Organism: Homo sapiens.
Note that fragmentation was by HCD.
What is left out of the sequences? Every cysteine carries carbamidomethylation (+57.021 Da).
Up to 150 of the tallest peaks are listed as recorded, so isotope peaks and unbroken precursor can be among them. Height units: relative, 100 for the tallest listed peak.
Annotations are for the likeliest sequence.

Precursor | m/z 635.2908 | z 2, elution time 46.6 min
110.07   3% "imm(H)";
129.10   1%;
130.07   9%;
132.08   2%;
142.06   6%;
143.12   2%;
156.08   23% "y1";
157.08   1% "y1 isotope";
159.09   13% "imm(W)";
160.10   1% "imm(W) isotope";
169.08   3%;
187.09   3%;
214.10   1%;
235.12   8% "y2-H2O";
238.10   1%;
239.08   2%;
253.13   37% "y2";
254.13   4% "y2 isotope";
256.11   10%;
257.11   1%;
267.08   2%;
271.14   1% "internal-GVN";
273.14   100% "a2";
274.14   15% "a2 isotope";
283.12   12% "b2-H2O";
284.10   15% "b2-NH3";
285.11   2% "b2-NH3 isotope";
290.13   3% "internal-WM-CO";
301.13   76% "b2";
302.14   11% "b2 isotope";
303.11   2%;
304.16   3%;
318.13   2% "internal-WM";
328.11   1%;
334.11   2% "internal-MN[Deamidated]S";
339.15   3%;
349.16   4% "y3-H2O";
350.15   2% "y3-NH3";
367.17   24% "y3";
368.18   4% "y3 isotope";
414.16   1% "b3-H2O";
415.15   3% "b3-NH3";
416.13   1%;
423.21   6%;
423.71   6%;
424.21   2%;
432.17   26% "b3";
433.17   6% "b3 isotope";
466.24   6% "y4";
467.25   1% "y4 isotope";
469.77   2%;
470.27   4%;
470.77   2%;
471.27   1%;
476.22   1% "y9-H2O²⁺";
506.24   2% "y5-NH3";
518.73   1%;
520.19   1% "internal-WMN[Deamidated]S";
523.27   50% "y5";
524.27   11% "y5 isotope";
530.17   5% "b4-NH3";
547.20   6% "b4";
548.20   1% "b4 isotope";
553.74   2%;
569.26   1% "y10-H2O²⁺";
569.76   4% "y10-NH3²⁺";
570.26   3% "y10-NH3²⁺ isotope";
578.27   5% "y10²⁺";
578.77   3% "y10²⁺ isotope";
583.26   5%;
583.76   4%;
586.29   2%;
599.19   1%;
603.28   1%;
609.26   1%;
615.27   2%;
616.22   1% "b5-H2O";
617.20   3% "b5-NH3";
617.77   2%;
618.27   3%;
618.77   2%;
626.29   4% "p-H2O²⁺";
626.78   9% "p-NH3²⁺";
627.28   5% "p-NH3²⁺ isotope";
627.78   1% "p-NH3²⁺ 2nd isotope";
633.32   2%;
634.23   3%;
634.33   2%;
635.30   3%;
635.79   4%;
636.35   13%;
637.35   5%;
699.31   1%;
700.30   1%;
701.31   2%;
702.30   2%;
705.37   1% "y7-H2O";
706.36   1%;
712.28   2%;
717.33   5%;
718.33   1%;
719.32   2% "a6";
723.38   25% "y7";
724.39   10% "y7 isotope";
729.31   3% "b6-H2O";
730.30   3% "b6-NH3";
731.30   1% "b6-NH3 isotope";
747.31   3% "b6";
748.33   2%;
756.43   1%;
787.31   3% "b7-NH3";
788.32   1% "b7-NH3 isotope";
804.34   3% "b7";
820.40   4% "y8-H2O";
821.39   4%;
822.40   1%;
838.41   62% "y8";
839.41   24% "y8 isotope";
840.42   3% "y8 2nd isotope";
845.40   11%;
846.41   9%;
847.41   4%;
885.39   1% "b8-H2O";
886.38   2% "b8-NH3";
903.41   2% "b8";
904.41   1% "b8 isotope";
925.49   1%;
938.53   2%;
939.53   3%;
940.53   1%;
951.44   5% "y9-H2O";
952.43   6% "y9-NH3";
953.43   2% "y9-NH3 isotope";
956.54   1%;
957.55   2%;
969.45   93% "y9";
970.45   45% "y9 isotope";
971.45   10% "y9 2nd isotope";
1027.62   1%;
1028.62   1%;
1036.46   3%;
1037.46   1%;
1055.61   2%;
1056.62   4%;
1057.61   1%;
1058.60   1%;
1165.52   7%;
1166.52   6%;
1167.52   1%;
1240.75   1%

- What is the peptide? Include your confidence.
  NWMN[Deamidated]SLGVNPH - 99%

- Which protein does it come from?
  Plastin-3 (PLS3, P13797), residues 405 to 415.